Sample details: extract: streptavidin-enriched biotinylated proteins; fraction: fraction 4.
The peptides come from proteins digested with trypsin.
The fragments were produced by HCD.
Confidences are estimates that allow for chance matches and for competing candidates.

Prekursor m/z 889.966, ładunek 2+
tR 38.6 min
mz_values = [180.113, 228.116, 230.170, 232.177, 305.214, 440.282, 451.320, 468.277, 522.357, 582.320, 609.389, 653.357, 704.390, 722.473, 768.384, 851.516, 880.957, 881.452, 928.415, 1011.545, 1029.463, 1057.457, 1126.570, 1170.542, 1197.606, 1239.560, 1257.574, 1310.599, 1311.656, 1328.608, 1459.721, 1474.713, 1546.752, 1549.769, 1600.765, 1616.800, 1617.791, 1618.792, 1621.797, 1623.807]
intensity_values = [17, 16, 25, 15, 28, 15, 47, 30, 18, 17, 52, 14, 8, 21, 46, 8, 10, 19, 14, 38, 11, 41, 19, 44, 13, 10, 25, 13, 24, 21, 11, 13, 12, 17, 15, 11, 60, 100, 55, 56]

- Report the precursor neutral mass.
  1777.917 Da, found by subtracting 1.00728 from the m/z and multiplying the difference by 2.

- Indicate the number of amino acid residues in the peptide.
  The peptide is 10 residues long.

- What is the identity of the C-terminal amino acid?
  Residue: lysine (K).

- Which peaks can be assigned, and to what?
  451.320 y(1) +K[TMTpro], 522.357 y(2) +A, 609.389 y(3) +S, 722.473 y(4) +L, 851.516 y(5) +E, 1011.545 y(6) +C[Carbamidomethyl], 1126.570 y(7) +D, 1197.606 y(8) +A, 1311.656 y(9) +N, 468.277 b(1) +[TMTpro]-Y, 582.320 b(2) +N, 653.357 b(3) +A, 768.384 b(4) +D, 928.415 b(5) +C[Carbamidomethyl], 1057.457 b(6) +E, 1170.542 b(7) +L, 1257.574 b(8) +S, 1328.608 b(9) +A, 1239.560 b(8)-H2O, 1310.599 b(9)-H2O, 440.282 a(1), 1029.463 a(6), 880.957 precursor-H2O^2, 881.452 precursor-NH3^2, 305.214 cleaved tag

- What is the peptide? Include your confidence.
  [TMTpro]-YNADC[Carbamidomethyl]ELSAK[TMTpro]
Assignment confidence: very strong, 99%

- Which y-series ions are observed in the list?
  y1, y2, y3, y4, y5, y6, y7, y8 and y9.